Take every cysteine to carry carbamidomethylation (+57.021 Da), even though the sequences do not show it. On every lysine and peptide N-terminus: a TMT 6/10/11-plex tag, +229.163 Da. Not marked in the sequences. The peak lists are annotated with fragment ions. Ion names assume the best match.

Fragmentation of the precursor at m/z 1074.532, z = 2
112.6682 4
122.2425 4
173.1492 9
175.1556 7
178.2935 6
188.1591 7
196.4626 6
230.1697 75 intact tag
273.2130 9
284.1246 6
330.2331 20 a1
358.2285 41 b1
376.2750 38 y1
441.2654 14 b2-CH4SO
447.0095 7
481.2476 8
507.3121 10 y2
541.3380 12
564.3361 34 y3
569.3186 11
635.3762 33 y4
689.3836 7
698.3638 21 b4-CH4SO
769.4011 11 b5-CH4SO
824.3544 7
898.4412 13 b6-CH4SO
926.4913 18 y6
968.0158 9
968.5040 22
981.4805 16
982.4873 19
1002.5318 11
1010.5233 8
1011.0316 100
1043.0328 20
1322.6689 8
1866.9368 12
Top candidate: QM[Oxidation]QEAEM[Oxidation]IYQAGMK
Reliability: 90%
Elemental formula: C85[13C]8H152N20[15N]2O29S3
Monoisotopic mass: 2147.0467 Da
Taxon: Mus musculus
Observed mass: 2147.049 Da

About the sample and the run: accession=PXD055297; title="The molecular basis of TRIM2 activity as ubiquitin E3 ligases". Organisms in this study: Homo sapiens and Mus musculus. Enzymatic digestion was performed using trypsin. Note that fragmentation was by HCD.